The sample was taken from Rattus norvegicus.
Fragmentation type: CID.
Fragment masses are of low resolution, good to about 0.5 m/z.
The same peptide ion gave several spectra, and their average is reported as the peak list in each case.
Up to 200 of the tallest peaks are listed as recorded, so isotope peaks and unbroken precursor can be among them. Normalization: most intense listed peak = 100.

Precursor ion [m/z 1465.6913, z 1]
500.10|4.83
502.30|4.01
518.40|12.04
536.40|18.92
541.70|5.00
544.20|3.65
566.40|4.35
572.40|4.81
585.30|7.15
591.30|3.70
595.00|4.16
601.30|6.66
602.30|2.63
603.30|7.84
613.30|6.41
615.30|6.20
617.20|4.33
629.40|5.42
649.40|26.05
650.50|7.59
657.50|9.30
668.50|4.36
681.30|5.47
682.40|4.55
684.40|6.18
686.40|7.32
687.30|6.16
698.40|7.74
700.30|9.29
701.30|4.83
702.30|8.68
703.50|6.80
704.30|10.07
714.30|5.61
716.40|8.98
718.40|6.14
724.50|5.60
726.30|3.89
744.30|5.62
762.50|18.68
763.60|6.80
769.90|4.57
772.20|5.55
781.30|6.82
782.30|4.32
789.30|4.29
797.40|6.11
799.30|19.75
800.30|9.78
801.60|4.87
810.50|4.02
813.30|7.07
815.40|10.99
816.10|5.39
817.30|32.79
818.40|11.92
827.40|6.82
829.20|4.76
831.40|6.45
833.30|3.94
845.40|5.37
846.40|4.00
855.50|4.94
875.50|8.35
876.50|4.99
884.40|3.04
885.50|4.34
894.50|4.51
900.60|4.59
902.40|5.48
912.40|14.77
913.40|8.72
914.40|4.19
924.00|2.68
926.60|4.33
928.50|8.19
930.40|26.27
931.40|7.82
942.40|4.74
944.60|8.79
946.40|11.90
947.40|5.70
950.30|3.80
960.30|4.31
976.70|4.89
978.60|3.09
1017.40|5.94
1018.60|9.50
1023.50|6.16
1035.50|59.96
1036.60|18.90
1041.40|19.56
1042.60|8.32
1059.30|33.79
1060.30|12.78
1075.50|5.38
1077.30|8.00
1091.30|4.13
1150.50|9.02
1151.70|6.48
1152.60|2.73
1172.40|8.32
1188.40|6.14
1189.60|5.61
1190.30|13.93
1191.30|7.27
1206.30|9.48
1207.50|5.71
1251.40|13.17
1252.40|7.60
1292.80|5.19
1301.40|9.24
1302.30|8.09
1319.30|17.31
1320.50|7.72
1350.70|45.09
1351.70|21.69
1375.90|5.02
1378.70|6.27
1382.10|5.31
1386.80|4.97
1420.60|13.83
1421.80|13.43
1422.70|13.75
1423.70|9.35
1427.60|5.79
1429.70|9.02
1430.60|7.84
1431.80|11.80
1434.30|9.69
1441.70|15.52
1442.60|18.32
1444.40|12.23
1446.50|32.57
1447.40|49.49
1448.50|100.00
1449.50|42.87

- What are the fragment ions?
  649.40  y5
650.50  y5 13C
704.30  b6
762.50  y6
763.60  y6 13C
799.30  b7-H2O
800.30  b7-H2O 13C
817.30  b7
818.40  b7 13C
875.50  y7
876.50  y7 13C
912.40  b8-H2O
913.40  b8-H2O 13C
930.40  b8
931.40  b8 13C
1035.50  y8
1036.60  y8 13C
1041.40  b9-H2O
1042.60  b9-H2O 13C
1059.30  b9
1060.30  b9 13C
1150.50  y9
1151.70  y9 13C
1172.40  b10-H2O
1190.30  b10
1191.30  b10 13C
1251.40  y10
1252.40  y10 13C
1301.40  b11-H2O
1302.30  b11-H2O 13C
1350.70  y11
1351.70  y11 13C
1447.40  p-H2O

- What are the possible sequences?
  DVTDC(+57.02)LLIEMEK
Assignment confidence: 99%

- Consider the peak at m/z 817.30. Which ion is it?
  For m/z 817.30, the assignment is b7: the first 7 residues (DVTDCLL), charge 1+.

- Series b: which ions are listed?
  b6, b7, b8, b9 and b10.